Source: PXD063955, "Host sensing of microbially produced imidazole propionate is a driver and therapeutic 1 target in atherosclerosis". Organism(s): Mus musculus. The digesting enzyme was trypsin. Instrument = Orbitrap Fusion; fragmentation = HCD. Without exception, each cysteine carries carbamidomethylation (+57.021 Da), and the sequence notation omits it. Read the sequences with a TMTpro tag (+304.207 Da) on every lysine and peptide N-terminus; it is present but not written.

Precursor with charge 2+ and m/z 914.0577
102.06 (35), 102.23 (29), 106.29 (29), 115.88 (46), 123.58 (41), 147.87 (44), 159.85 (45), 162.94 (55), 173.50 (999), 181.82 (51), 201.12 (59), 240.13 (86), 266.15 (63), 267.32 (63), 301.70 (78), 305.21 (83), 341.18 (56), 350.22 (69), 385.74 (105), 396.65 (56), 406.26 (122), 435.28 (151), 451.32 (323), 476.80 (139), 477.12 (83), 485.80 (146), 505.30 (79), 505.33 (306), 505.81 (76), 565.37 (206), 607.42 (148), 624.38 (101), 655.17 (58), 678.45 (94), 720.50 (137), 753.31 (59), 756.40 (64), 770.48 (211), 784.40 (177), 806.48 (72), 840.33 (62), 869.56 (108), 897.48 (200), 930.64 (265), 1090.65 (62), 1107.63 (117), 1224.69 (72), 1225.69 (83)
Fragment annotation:
| m/z | ion |
|---|---|
| 451.32 | y1 |
| 607.42 | y3 |
| 720.50 | y4 |
| 930.64 | y6 |
| 624.38 | b3 |
| 784.40 | b4 |
| 897.48 | b5 |
| 1107.63 | b7 |
| 756.40 | a4 |
| 305.21 | tag ion |
Shortlist:
1) ATFCLPILGVK, 98%
Mods: only the fixed ones; Calculated mass: 1826.0985 Da; Error: +1.3 ppm; Intensity explained: 28%; Cleavages seen: 6 of 10; From protein: Ribosome biogenesis protein NSA2 homolog (Nsa2, Q9CR47); Location: 190-200; Taxon: Mus musculus; Stretches of unproven order: A1-F3, P6-I7, G9-V10